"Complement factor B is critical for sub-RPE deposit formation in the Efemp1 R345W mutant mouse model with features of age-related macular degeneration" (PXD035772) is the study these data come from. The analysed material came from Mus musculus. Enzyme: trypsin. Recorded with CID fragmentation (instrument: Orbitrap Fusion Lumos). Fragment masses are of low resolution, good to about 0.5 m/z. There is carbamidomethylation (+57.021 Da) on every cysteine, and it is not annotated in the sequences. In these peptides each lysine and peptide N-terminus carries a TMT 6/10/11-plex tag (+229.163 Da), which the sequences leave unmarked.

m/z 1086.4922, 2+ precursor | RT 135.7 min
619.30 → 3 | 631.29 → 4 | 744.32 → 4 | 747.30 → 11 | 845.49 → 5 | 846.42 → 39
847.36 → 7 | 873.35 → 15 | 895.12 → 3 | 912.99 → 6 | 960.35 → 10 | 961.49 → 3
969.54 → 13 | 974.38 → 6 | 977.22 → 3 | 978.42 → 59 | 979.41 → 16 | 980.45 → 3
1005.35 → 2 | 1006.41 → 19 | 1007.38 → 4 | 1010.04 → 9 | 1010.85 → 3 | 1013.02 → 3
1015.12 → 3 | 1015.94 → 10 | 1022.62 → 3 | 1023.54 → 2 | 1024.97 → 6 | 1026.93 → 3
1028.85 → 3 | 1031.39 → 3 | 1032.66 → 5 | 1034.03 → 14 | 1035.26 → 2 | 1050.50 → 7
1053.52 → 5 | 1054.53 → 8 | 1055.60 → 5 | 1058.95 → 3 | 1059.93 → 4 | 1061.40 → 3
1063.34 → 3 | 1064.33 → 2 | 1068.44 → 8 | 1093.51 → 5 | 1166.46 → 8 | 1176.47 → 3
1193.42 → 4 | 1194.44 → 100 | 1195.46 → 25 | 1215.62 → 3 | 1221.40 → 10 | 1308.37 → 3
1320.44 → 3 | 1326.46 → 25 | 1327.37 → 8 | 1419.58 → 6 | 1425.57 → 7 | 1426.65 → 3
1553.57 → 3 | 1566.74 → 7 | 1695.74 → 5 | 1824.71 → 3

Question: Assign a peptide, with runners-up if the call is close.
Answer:
1) GTCAQVCSTPQFEELES	0.99

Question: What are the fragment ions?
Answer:
y8: 978.42
y11: 1326.46
y12: 1425.57
y13: 1553.57
b4: 619.30
b5: 747.30
b6: 846.42
b7: 1006.41
b8: 1093.51
b9: 1194.44
b11: 1419.58
b12: 1566.74
b13: 1695.74
b14: 1824.71
y8-18: 960.35
y9-18: 1061.40
b9-18: 1176.47
b6 iso1: 847.36
y8-18 iso1: 961.49
y8 iso1: 979.41
b7 iso1: 1007.38
b9 iso1: 1195.46
y11 iso1: 1327.37
y12 iso1: 1426.65

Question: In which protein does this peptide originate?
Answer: Kinectin (Ktn1, Q61595), residues 897 to 913 (other genes whose proteins hold it: 1).